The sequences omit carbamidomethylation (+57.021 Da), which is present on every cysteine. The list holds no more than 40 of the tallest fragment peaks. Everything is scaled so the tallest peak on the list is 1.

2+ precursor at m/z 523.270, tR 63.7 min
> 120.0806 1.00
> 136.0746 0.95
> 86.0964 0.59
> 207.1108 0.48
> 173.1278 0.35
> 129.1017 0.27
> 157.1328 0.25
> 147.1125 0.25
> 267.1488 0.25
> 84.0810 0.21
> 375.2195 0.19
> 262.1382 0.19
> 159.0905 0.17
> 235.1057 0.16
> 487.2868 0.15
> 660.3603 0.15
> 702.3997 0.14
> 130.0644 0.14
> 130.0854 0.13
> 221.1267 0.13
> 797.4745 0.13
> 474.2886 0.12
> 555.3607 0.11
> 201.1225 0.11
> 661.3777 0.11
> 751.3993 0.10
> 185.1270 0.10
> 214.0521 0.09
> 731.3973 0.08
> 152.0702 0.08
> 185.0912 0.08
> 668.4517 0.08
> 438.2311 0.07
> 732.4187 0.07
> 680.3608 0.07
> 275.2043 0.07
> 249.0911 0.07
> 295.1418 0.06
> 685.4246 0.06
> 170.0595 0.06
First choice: FFAEIYQK (98%)
Modified residues: none | Formula: C52H72N10O13 | Share of listed intensity explained: 50% | Bonds covered: 4 of 7 | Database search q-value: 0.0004 | Protein match: tRNA (guanosine(18)-2'-O)-methyltransferase (TRM3, Q07527) | Neutral mass: 1044.525 Da | Residues the ladder does not order: E4-I5, Y6-Q7
Identified fragments:
> 120.0806 1.00 = Imm-F
> 136.0746 0.95 = Imm-Y
> 86.0964 0.59 = Imm-L/I
> 207.1108 0.48 = n/a
> 173.1278 0.35 = n/a
> 129.1017 0.27 = y1-H2O
> 157.1328 0.25 = n/a
> 147.1125 0.25 = y1
> 267.1488 0.25 = a2
> 84.0810 0.21 = Imm-K-NH3
> 375.2195 0.19 = n/a
> 262.1382 0.19 = n/a
> 159.0905 0.17 = n/a
> 235.1057 0.16 = n/a
> 487.2868 0.15 = n/a
> 660.3603 0.15 = n/a
> 702.3997 0.14 = n/a
> 130.0644 0.14 = n/a
> 130.0854 0.13 = y1-NH3
> 221.1267 0.13 = n/a
> 797.4745 0.13 = n/a
> 474.2886 0.12 = n/a
> 555.3607 0.11 = n/a
> 201.1225 0.11 = n/a
> 661.3777 0.11 = n/a
> 751.3993 0.10 = y6
> 185.1270 0.10 = n/a
> 214.0521 0.09 = n/a
> 731.3973 0.08 = n/a
> 152.0702 0.08 = n/a
> 185.0912 0.08 = n/a
> 668.4517 0.08 = n/a
> 438.2311 0.07 = y3
> 732.4187 0.07 = n/a
> 680.3608 0.07 = y5
> 275.2043 0.07 = n/a
> 249.0911 0.07 = n/a
> 295.1418 0.06 = b2
> 685.4246 0.06 = n/a
> 170.0595 0.06 = n/a

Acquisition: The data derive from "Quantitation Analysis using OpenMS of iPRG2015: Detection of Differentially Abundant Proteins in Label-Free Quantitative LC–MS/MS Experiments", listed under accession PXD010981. organism=Saccharomyces cerevisiae. The sample: strain: S288c (ATCC 204508); material: tryptic digest of whole cells with spiked-in protein digests; spike-in mixture: sample 1. Digestion enzyme: trypsin. Note that the data were acquired on Q Exactive with HCD fragmentation.